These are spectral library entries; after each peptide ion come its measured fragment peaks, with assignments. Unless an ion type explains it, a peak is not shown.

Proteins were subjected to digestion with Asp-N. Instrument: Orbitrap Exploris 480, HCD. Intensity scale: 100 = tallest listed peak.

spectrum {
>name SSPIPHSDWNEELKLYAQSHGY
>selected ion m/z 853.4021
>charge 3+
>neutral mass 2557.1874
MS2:
136.076[12] [imm Y]|147.077[14] [a2]|175.072[9] [b2]|183.149[46] [internal PI-CO]|
207.124[7] [internal PH-CO]|211.144[21] [internal PI]|225.099[8] [internal HS]|235.119[40] [internal PH]|
244.129[25] [a3]|254.114[61] [b3-H2O]|272.124[29] [b3]|357.214[13] [a4]|
376.162[30] [y3]|385.209[7] [b4]|437.178[9] [internal PHSD]|463.193[15] [y4]|
591.253[8] [y5]|644.278[6] [y6-H2O]|662.290[24] [y6]|825.353[34] [y7]|
938.438[35] [y8]|970.448[22] [y16²⁺]|1038.976[12] [y17²⁺]|1039.474[20] [y17²⁺ isotope]|
1066.531[20] [y9]|1078.499[11] [y18-H2O²⁺]|1087.504[66] [y18²⁺]|1088.002[100] [y18²⁺ isotope]|
1180.563[6] [b21-NH3²⁺]|1492.671[8] [b13]|1939.880[5] [y16]
}
ID confidence: 99%

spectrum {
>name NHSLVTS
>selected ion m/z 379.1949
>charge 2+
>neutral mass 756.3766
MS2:
189.087[66] [y2-H2O]|201.123[15] [internal SL]|207.098[18] [y2]|225.099[13] [internal HS]|
235.084[35] [b2-NH3]|252.109[86] [b2]|288.155[13] [y3-H2O]|321.132[22] [b3-H2O]|
322.116[16] [b3-NH3]|339.142[58] [b3]|434.215[100] [b4-H2O]|452.225[75] [b4]|
523.300[21] [a5]|551.294[41] [b5]
}
ID confidence: 98%